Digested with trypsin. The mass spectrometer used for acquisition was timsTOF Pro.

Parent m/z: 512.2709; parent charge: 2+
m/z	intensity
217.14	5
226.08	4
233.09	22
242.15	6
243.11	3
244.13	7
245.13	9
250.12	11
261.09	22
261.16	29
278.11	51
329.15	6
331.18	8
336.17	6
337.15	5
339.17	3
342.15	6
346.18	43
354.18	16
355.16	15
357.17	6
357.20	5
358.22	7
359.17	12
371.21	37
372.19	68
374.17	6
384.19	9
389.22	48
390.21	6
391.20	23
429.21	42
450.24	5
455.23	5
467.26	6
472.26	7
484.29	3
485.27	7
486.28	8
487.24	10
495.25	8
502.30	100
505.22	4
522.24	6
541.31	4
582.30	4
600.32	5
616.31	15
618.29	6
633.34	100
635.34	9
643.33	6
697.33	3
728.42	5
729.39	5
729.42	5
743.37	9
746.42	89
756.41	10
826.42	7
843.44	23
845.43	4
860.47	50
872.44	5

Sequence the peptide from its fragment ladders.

Precursor m/z = 512.2709, charge = 2+, neutral mass = 1022.527 Da.

y series, read from the C-terminus, beginning at water plus a proton (19.018):
y2 261.16: +242.14 = a gap that could be E + L/I, or K + N
y3 389.22: +128.06 = Q
y4 502.30: +113.08 = L/I
y5 633.34: +131.04 = M
y6 746.42: +113.08 = L/I
y7 860.47: +114.05 = N
MH+ - last y ion: 163.06 = Y

Here is the b series, read from the N-terminus and starting from a proton (1.007):
b2 278.11: +277.10 = a gap that could be N + Y
b3 391.20: +113.09 = L/I
b4 522.24: +131.04 = M

These singly charged ions give only part of the sequence: YNLMLQ<gap 242.14>. Any L could be I.

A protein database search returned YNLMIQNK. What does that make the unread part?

242.14 = NK (calculated 242.138)
Whole peptide: calculated 1022.522 Da, measured 1022.527.

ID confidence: very strong, 99%
Fragment ions: {"261.16": "y2", "389.22": "y3", "502.30": "y4", "633.34": "y5", "746.42": "y6", "860.47": "y7", "278.11": "b2", "391.20": "b3", "522.24": "b4", "244.13": "y2-17", "371.21": "y3-18", "372.19": "y3-17", "484.29": "y4-18", "485.27": "y4-17", "616.31": "y5-17", "729.39": "y6-17", "843.44": "y7-17", "261.09": "b2-17", "374.17": "b3-17", "505.22": "b4-17", "618.29": "b5-17", "250.12": "a2", "217.14": "internal LM-28", "243.11": "internal QN", "245.13": "internal LM", "358.22": "internal LMI", "472.26": "internal NLMI", "486.28": "internal LMIQ", "487.24": "internal MIQN"}